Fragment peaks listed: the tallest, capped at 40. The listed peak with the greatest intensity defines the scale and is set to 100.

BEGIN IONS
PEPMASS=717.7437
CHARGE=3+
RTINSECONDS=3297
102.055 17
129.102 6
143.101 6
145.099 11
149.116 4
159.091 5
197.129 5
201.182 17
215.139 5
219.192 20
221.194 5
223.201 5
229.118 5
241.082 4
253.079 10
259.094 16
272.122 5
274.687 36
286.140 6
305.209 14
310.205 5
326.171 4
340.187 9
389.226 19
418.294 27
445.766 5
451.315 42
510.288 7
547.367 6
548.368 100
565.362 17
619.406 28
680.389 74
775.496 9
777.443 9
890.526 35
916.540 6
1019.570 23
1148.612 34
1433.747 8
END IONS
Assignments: 451.32 [y1 +K[+304.2054]], 548.37 [y2 +P], 274.69 [y2^2], 619.41 [y3 +A], 310.21 [y3^2], 775.50 [y5 +GV], 445.77 [y6^2 +D], 418.29 [b1 +[+304.2054]-L], 565.36 [b2 +F], 680.39 [b3 +D], 777.44 [b4 +P], 890.53 [b5 +L], 1019.57 [b6 +E], 1148.61 [b7 +E], 1433.75 [b10 +IDG], 229.12 [internal ID], 272.12 [internal DGV], 286.14 [internal IDG], 326.17 [internal DPL], 340.19 [internal PLE], 102.06 [immonium E], 305.21 [intact tag]
Rank 1: [+304.2054]-LFDPLEEIDGVAPK[+304.2054] (99%)
Modified residues: an iTRAQ 8-plex tag on the N-terminus and an iTRAQ 8-plex tag on K14
Mass error: +0.4 ppm
Backbone bonds with an ion: 13 of 13
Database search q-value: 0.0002
From protein: Adipocyte plasma membrane-associated protein (C7M84_014195, A0A3R7SMT7)
Observed mass: 2150.209 Da

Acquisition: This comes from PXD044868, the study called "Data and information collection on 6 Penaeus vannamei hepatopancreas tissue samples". This sample is of Penaeus vannamei origin. Proteins were subjected to digestion with trypsin. Analysis was carried out on Q Exactive HF.